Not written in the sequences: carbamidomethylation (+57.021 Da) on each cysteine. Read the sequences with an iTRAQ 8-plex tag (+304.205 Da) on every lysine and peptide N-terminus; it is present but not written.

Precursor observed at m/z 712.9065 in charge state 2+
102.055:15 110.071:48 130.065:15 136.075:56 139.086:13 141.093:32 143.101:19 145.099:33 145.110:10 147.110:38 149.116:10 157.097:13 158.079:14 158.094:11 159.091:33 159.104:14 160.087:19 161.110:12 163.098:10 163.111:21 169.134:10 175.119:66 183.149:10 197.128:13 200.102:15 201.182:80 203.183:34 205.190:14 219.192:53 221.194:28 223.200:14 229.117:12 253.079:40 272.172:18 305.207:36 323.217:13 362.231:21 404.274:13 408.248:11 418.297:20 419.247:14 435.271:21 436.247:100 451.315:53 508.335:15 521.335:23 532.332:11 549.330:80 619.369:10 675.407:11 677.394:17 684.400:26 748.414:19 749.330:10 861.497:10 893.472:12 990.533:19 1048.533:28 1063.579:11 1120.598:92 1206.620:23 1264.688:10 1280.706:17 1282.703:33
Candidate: GGLSELEFLR
Reliability: 0.90
PTMs: only the fixed ones
Theoretical neutral mass: 1423.7978 Da
Mass error: +0.5 ppm
Cleavages seen: 8 of 9
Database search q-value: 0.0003
Protein: Uncharacterized protein (C7M84_020204, A0A423SCM1)
Protein positions: 326-335
Species: Penaeus vannamei
Assignments: 102.055 -> E immonium | 158.094 -> y1-NH3 | 175.119 -> y1 | 362.231 -> b1 | 419.247 -> b2 | 435.271 -> y3 | 532.332 -> b3 | 619.369 -> b4 | 677.394 -> y5 | 748.414 -> b5 | 861.497 -> b6 | 893.472 -> y7 | 990.533 -> b7 | 1063.579 -> y9

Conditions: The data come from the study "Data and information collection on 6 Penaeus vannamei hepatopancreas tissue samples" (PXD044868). The analysed material came from Penaeus vannamei. Conditions of this sample: material: hepatopancreas; treatment: white spot syndrome virus infection; time: 12 h post infection. The proteins underwent trypsin digestion. Source instrument: Q Exactive HF.